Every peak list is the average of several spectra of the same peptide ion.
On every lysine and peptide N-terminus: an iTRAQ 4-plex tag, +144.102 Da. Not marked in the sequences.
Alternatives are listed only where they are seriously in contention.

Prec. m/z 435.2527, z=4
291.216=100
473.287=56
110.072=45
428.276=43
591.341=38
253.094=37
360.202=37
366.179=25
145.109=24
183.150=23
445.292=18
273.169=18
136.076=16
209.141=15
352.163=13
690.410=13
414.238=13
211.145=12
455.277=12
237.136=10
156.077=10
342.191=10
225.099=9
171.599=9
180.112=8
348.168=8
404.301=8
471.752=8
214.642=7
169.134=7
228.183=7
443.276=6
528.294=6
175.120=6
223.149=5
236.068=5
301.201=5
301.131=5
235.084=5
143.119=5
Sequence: QSLPIIDHVYHK (0.99)
Modified residues: only the fixed ones | Cleavages seen: 10 of 11 | Taxon: Plasmodium falciparum | Order taken from the database: P4-I5
Fragment ions:
y1 291.216
b3 473.287
immonium H 110.072
y2 428.276
y3 591.341
DH internal 253.094
b2 360.202
IDH internal 366.179
tag ion 145.109
LP-CO internal 183.150
a3 445.292
b1 273.169
immonium Y 136.076
HV-CO internal 209.141
DHV internal 352.163
y4 690.410
y5^2+ 414.238
LP internal 211.145
b3-H2O 455.277
HV internal 237.136
b2-H2O 342.191
DH-CO internal 225.099
y6^2+ 471.752
y2^2+ 214.642
y7^2+ 528.294
YH internal 301.131

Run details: organism=Plasmodium falciparum. Fragmentation = HCD.